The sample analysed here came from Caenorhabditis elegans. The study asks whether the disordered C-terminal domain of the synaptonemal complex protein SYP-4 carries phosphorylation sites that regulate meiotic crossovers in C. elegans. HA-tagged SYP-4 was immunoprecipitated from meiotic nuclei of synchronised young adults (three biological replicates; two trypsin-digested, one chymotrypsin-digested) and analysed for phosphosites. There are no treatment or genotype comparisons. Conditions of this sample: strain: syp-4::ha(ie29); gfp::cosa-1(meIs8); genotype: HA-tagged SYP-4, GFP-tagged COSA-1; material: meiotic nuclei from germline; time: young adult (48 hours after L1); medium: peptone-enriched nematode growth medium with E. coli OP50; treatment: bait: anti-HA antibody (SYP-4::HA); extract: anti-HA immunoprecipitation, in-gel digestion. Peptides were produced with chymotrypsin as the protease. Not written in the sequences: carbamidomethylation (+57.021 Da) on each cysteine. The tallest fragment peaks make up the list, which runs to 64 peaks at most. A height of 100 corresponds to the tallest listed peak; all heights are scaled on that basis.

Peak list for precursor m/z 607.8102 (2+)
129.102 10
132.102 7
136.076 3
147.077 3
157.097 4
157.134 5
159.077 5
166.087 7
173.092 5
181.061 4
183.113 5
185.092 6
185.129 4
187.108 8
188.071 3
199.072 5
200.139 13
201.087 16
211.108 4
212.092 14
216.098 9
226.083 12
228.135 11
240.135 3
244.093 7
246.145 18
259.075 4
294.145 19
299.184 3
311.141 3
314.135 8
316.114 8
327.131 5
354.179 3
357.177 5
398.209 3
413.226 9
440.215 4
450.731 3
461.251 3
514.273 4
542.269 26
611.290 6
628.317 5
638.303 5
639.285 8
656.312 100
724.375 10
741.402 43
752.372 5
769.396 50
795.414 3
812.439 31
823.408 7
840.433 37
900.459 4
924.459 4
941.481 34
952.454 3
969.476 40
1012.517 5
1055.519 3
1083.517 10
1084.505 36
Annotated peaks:
| m/z | ion |
|---|---|
| 656.312 | b6 |
| 769.396 | b7 |
| 741.402 | a7 |
| 969.476 | b9 |
| 840.433 | b8 |
| 941.481 | a9 |
| 812.439 | a8 |
| 542.269 | b5 |
| 246.145 | y2 |
| 201.087 | internal AE |
| 226.083 | internal NE-H2O |
| 228.135 | y2-H2O |
| 1083.517 | b10 |
| 413.226 | b4 |
| 216.098 | internal NE-CO |
| 639.285 | b6-NH3 |
| 132.102 | y1 |
| 244.093 | internal NE |
| 823.408 | b8-NH3 |
| 157.134 | internal LA-CO |
| 628.317 | a6 |
| 173.092 | internal AE-CO |
| 638.303 | b6-H2O |
| 752.372 | b7-NH3 |
| 357.177 | y3-H2O |
| 185.129 | internal LA |
| 514.273 | a5 |
| 1055.519 | a10 |
| 952.454 | b9-NH3 |
| 299.184 | b3 |
Suggested sequence: RAANENLAENL
Est. probability: 99%
Modifications: none
Elemental formula: C49H83N17O19
Calculated monoisotopic mass: 1213.6051 Da
Mass error: +0.6 ppm
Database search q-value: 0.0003
Source protein: Small ribosomal subunit protein mS39 (let-630, Q9N584)